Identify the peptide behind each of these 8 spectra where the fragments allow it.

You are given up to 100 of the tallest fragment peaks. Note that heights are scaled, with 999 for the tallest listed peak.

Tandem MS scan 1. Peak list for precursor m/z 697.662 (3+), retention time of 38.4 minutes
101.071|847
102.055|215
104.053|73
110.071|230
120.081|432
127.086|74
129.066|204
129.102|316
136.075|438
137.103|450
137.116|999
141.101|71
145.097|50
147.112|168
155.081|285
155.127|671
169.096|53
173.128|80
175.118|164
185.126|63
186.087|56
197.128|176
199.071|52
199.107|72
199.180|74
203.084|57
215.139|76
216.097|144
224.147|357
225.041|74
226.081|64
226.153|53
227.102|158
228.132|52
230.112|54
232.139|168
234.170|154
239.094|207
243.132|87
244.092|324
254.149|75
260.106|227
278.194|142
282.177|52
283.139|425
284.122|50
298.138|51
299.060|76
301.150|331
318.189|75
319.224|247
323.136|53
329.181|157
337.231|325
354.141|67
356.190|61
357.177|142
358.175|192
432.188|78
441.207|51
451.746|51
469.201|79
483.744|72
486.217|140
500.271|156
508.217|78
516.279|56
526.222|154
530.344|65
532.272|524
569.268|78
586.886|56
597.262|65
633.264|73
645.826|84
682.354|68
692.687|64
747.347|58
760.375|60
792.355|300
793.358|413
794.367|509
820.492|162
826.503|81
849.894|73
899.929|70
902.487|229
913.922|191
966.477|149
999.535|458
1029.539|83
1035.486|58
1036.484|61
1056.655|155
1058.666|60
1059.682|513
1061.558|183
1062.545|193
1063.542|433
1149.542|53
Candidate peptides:
1. ATQMPEGGQGAPPM(ox)YQLYK(+8) - moderate, 75%
Fragment ions: [(155.127, "y1"), (318.189, "y2"), (966.477, "y7"), (483.744, "y7 2+"), (1063.542, "y8"), (532.272, "y8 2+"), (301.150, "b3"), (432.188, "b4"), (137.116, "y1-H2O"), (902.487, "y7-CH4SO"), (451.746, "y7-CH4SO 2+"), (999.535, "y8-CH4SO"), (500.271, "y8-CH4SO 2+"), (155.081, "b2-H2O"), (283.139, "b3-H2O"), (284.122, "b3-NH3"), (145.097, "a2"), (226.081, "EGG-H2O internal"), (244.092, "EGG internal"), (469.201, "PEGGQ internal"), (526.222, "PEGGQG internal"), (633.264, "PPM(ox)YQ internal"), (101.071, "imm Q"), (102.055, "imm E"), (104.053, "imm M"), (136.075, "imm Y")]

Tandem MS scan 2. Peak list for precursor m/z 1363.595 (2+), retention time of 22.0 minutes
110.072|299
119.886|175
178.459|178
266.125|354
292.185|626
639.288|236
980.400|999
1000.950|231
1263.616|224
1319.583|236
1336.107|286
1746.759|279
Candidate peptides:
1. HQEVQDQDPVFQGSDSSGYQSDHK(+8) - weak, 60%
Fragment ions: [(292.185, "y2"), (1746.759, "y16"), (266.125, "b2"), (980.400, "b8"), (110.072, "imm H")]

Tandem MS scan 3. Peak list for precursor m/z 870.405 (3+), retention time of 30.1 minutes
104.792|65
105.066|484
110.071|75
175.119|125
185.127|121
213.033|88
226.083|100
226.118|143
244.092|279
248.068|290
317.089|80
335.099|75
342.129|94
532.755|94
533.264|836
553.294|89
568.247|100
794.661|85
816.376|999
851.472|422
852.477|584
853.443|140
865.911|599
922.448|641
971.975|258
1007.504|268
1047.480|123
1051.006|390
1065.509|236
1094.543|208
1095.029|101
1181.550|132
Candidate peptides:
1. SC(cam)SSSSAVIVPQPEDPDR(+10)ANTSER(+10) - very strong, 99%
Modified residues: carbamidomethylation on C2, a heavy SILAC label on R18 and a heavy SILAC label on R24
Organism: Homo sapiens
Fragment ions: [(185.127, "y1"), (853.443, "y7"), (1065.509, "y9"), (533.264, "y9 2+"), (816.376, "y14 2+"), (865.911, "y15 2+"), (922.448, "y16 2+"), (971.975, "y17 2+"), (1007.504, "y18 2+"), (1051.006, "y19 2+"), (1094.543, "y20 2+"), (1181.550, "y22 2+"), (248.068, "b2"), (335.099, "b3"), (317.089, "b3-H2O"), (226.118, "PQ internal"), (342.129, "PED internal")]

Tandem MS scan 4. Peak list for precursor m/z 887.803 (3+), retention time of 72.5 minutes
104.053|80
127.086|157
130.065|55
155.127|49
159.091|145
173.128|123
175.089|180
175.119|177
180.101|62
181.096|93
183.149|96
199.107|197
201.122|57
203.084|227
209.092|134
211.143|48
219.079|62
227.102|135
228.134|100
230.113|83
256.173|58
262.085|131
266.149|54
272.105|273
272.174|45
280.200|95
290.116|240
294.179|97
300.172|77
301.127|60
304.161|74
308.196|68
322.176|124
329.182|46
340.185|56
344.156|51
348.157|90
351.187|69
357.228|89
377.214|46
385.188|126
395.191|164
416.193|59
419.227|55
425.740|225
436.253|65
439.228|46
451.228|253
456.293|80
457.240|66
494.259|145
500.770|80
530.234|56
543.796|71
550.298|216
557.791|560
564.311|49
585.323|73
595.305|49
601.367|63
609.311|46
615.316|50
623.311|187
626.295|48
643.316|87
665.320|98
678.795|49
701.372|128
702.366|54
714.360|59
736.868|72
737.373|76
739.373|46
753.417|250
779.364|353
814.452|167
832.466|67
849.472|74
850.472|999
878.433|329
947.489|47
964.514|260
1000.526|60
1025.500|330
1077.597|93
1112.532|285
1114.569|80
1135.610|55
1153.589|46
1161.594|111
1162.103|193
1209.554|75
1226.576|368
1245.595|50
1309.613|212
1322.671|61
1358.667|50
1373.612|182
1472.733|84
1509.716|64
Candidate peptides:
1. EPLPPIQQHIWNMLNPPAEVTTK(+8) - very strong, 99%
Modified residues: a heavy SILAC label on K23
Organism: Homo sapiens
Fragment ions: [(155.127, "y1"), (256.173, "y2"), (456.293, "y4"), (585.323, "y5"), (753.417, "y7"), (377.214, "y7 2+"), (850.472, "y8"), (425.740, "y8 2+"), (964.514, "y9"), (1077.597, "y10"), (1322.671, "y12"), (1161.594, "y20 2+"), (227.102, "b2"), (340.185, "b3"), (832.466, "y8-H2O"), (947.489, "y9-NH3"), (209.092, "b2-H2O"), (322.176, "b3-H2O"), (419.227, "b4-H2O"), (1135.610, "b10-H2O"), (199.107, "a2"), (266.149, "PPA internal"), (308.196, "PLP internal"), (395.191, "PPAE internal"), (436.253, "PPIQ internal"), (494.259, "PPAEV internal"), (564.311, "PPIQQ internal"), (595.305, "PPAEVT internal"), (701.372, "PPIQQH internal"), (104.053, "imm M"), (159.091, "imm W"), (1162.103, "y20 2+ iso1")]

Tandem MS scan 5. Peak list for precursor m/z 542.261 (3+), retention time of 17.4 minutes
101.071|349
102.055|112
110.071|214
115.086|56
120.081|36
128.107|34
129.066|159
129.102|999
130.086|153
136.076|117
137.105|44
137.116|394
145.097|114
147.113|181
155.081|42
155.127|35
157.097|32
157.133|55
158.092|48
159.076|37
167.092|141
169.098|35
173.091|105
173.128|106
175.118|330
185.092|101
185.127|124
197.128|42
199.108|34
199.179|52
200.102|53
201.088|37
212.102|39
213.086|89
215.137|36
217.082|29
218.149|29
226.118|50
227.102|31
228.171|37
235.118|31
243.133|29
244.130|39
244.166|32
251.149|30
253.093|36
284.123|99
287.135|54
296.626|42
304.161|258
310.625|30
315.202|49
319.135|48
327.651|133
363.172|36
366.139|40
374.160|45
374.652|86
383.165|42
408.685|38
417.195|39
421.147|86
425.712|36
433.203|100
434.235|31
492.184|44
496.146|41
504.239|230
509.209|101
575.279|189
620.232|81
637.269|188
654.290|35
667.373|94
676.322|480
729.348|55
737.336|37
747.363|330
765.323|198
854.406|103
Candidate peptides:
1. QDH(cam)AQQLATAAEER - very weak, 30%
2. QD(cam)HAQQLATAAEER - very weak, 25%
3. (cam)-QDHAQQLATAAEER - very weak, 20%
Fragment ions, assuming the first: [(175.118, "y1"), (304.161, "y2"), (433.203, "y3"), (504.239, "y4"), (575.279, "y5"), (676.322, "y6"), (747.363, "y7"), (509.209, "b4"), (637.269, "b5"), (319.135, "b5 2+"), (765.323, "b6"), (383.165, "b6 2+"), (158.092, "y1-NH3"), (287.135, "y2-NH3"), (729.348, "y7-H2O"), (421.147, "b3-NH3"), (492.184, "b4-NH3"), (620.232, "b5-NH3"), (310.625, "b5-NH3 2+"), (374.160, "b6-H2O 2+"), (374.652, "b6-NH3 2+"), (101.071, "a1"), (145.097, "AT-CO internal"), (155.081, "AT-H2O internal"), (157.133, "LA-CO internal"), (173.091, "AT internal"), (185.127, "LA internal"), (200.102, "AQ internal"), (201.088, "AE internal"), (226.118, "ATA-H2O internal"), (244.130, "ATA internal"), (102.055, "imm E"), (110.071, "imm H")]

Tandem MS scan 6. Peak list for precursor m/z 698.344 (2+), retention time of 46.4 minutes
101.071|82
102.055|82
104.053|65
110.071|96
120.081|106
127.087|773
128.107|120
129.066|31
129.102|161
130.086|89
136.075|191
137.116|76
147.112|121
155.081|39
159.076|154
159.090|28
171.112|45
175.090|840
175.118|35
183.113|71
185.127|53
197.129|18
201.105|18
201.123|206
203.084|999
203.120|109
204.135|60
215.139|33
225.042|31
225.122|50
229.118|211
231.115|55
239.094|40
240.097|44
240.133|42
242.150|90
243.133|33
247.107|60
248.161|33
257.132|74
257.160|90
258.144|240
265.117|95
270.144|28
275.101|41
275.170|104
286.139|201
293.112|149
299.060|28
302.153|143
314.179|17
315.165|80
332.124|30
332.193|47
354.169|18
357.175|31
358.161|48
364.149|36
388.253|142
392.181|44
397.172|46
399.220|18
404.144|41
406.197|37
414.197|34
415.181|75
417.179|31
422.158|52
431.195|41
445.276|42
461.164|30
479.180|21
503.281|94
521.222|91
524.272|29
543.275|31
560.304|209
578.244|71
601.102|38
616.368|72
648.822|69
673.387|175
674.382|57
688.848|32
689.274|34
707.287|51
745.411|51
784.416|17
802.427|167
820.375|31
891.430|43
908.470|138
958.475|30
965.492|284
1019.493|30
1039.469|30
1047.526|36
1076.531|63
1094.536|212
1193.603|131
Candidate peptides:
1. AMVEYEID(cam)LQK - moderate, 70%
Fragment ions: [(147.112, "y1"), (275.170, "y2"), (388.253, "y3"), (560.304, "y4"), (673.387, "y5"), (802.427, "y6"), (965.492, "y7"), (1094.536, "y8"), (1193.603, "y9"), (203.084, "b2"), (302.153, "b3"), (431.195, "b4"), (129.102, "y1-H2O"), (130.086, "y1-NH3"), (257.160, "y2-H2O"), (258.144, "y2-NH3"), (543.275, "y4-NH3"), (784.416, "y6-H2O"), (1076.531, "y8-H2O"), (175.090, "a2"), (201.123, "VE-CO internal"), (203.120, "MV-CO internal"), (215.139, "EI-CO internal"), (225.122, "EI-H2O internal"), (229.118, "VE internal"), (231.115, "MV internal"), (242.150, "LQ internal"), (243.133, "EI internal"), (265.117, "EY-CO internal"), (275.101, "EY-H2O internal"), (286.139, "ID(cam) internal"), (293.112, "EY internal"), (392.181, "VEY internal"), (397.172, "EID(cam)-H2O internal"), (399.220, "ID(cam)L internal"), (404.144, "EYE-H2O internal"), (406.197, "YEI internal"), (414.197, "D(cam)LQ internal"), (415.181, "EID(cam) internal"), (422.158, "EYE internal"), (521.222, "VEYE internal"), (578.244, "YEID(cam) internal"), (101.071, "imm Q"), (102.055, "imm E"), (104.053, "imm M"), (136.075, "imm Y")]

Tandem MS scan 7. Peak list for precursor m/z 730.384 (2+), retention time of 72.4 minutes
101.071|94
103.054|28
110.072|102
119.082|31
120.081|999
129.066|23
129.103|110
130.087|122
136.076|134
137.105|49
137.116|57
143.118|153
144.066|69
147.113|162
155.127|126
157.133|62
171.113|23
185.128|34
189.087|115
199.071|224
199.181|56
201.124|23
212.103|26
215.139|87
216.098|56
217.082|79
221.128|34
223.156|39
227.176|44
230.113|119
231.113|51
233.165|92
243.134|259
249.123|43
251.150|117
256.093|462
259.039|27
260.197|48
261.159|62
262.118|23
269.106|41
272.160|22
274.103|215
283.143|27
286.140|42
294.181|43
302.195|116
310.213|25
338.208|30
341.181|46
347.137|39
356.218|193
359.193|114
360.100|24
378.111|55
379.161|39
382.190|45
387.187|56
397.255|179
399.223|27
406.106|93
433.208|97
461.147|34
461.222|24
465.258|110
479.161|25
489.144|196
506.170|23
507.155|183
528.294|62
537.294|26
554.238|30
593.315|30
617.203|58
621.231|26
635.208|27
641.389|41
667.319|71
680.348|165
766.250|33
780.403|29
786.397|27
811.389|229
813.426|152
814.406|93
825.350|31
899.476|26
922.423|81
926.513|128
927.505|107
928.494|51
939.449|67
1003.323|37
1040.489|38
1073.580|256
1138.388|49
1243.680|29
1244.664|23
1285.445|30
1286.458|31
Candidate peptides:
1. DTGIFLD(cam)LMHLK - moderate, 75%
Fragment ions: [(147.113, "y1"), (260.197, "y2"), (397.255, "y3"), (528.294, "y4"), (813.426, "y6"), (926.513, "y7"), (1073.580, "y8"), (537.294, "y8 2+"), (1243.680, "y10"), (217.082, "b2"), (274.103, "b3"), (387.187, "b4"), (129.103, "y1-H2O"), (130.087, "y1-NH3"), (199.071, "b2-H2O"), (256.093, "b3-H2O"), (189.087, "a2"), (359.193, "a4"), (272.160, "TGI internal"), (382.190, "LMH internal"), (399.223, "LD(cam)L internal"), (433.208, "FLD(cam) internal"), (554.238, "D(cam)LMH internal"), (110.072, "imm H"), (120.081, "imm F")]

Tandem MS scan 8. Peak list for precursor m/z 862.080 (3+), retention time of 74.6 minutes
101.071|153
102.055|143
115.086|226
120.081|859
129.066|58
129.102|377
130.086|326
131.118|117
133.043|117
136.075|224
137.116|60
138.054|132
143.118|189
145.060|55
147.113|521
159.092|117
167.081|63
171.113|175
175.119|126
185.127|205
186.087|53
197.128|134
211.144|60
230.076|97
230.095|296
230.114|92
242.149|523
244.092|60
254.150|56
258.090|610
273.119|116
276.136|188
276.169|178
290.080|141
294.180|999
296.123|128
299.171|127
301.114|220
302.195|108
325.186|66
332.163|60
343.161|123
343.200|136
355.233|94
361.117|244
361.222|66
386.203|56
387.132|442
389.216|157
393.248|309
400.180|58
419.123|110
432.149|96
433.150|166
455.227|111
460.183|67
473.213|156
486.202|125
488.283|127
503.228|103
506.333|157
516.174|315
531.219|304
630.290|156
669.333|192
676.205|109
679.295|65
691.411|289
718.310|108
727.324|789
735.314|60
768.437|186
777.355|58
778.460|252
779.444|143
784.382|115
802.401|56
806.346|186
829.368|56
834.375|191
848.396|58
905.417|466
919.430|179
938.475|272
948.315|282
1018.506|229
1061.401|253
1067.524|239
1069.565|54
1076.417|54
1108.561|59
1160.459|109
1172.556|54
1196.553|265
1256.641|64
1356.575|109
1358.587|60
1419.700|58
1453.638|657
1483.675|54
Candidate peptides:
1. VAD(cam)GMVFGALLPC(cam)EEC(cam)SGQLVFK - moderate, 65%
2. (cam)-VADGMVFGALLPC(cam)EEC(cam)SGQLVFK - very weak, 10%
Fragment ions, assuming the first: [(147.113, "y1"), (294.180, "y2"), (393.248, "y3"), (197.128, "y3 2+"), (506.333, "y4"), (691.411, "y6"), (938.475, "y8"), (1067.524, "y9"), (1196.553, "y10"), (1356.575, "y11"), (1453.638, "y12"), (727.324, "y12 2+"), (171.113, "b2"), (343.161, "b3"), (400.180, "b4"), (531.219, "b5"), (630.290, "b6"), (777.355, "b7"), (834.375, "b8"), (905.417, "b9"), (1018.506, "b10"), (129.102, "y1-H2O"), (130.086, "y1-NH3"), (276.169, "y2-H2O"), (718.310, "y12-H2O 2+"), (143.118, "a2"), (503.228, "a5"), (129.066, "GA internal"), (145.060, "SG internal"), (185.127, "AL internal"), (186.087, "GQ internal"), (211.144, "LP internal"), (230.076, "D(cam)G internal"), (230.095, "PC(cam)-CO internal"), (242.149, "QL internal"), (244.092, "AD(cam) internal"), (258.090, "PC(cam) internal"), (273.119, "SGQ internal"), (290.080, "C(cam)E internal"), (299.171, "GQL internal"), (301.114, "AD(cam)G internal"), (355.233, "GALL internal"), (361.117, "D(cam)GM internal"), (386.203, "SGQL internal"), (387.132, "PC(cam)E internal"), (389.216, "FGAL internal"), (419.123, "C(cam)EE internal"), (433.150, "C(cam)SGQ internal"), (460.183, "D(cam)GMV internal"), (488.283, "QLVF internal"), (516.174, "PC(cam)EE internal"), (676.205, "PC(cam)EEC(cam) internal"), (101.071, "imm Q"), (102.055, "imm E"), (120.081, "imm F"), (133.043, "imm C(cam)")]

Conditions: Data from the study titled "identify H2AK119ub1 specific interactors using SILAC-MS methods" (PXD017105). The sample was taken from Homo sapiens. SILAC-labelled 293T nuclear extract; pull-down with biotinylated H2A or H2AK119ub1 mononucleosomes on streptavidin beads; light and heavy eluates combined, in-gel digested; nano-LC-MS/MS on Easy nLC 1000 with Q Exactive. Sample details: strain: HEK293T; material: nuclear extract pull-down; extract: mononucleosome pull-down, in-gel digest; bait: H2AK119ub1 mononucleosome and unmodified H2A mononucleosome mixed. Peptides were generated by digestion with trypsin. Spectra from Q Exactive, fragmentation method HCD.